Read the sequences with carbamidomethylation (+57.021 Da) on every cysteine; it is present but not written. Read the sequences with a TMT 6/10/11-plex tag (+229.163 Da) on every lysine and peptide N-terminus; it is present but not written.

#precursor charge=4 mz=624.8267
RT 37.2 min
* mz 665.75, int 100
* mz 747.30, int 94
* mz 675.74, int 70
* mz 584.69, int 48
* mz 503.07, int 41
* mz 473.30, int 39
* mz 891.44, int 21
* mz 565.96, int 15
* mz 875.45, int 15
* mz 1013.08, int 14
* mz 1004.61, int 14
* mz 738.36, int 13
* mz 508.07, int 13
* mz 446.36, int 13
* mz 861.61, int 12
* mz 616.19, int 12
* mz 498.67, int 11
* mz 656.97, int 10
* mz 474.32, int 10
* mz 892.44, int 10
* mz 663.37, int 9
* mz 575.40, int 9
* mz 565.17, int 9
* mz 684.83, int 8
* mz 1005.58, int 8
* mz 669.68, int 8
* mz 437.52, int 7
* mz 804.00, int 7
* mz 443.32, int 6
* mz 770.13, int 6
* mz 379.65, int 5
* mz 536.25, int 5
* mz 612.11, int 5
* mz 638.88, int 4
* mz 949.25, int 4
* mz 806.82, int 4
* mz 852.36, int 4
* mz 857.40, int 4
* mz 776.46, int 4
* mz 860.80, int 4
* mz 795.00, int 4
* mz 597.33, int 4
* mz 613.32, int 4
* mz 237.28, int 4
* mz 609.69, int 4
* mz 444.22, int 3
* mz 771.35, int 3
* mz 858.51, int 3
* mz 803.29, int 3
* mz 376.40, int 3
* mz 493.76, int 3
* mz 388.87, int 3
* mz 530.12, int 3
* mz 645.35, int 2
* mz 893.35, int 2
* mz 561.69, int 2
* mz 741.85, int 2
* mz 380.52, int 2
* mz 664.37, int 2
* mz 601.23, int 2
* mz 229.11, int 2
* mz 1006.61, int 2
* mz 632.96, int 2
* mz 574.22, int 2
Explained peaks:
mz,ion
376.40,y1 +K
473.30,y2 +P
508.07,y6^2
665.75,y9^2 +SID
747.30,y10^2 +Y
498.67,y10^3
663.37,b5
776.46,b6 +L
891.44,b7 +D
446.36,b7^2
1004.61,b8 +L
503.07,b8^2
584.69,b9^2 +Y
684.83,b11^2 +SI
741.85,b12^2 +D
645.35,b5-18
575.40,b9-18^2
675.74,b11-18^2
738.36,y10-17^2 or y10-18^2
474.32,y2 isotope
664.37,b5 isotope
892.44,b7 isotope
1005.58,b8 isotope
Best hit: SMGGTLDLYSIDEHFQPK (very high, 99%)
Intensity explained: 72%; Bonds covered: 9 of 17; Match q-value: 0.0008; Protein: Prolyl 3-hydroxylase OGFOD1 (OGFOD1, Q8N543); Location: 177-194; Organism: Homo sapiens; Precursor neutral mass: 2495.278 Da

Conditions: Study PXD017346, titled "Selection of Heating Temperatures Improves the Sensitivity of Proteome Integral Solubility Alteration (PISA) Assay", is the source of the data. Material from Homo sapiens was analysed. The study evaluates how the choice of heating temperatures affects the sensitivity of the proteome integral solubility alteration (PISA) thermal shift assay. Human cell line lysate was treated with a ligand (here 10 mM NAD) or control, heated at selected temperatures (52 and 54 °C), and the soluble fractions were compared by TMT-based quantitative proteomics. Sample conditions: material: cell line lysate. The proteins were cleaved with trypsin. Tandem mass spectra were obtained on Orbitrap Fusion by means of CID fragmentation. Fragments were measured at unit resolution, so match them within 0.5 m/z.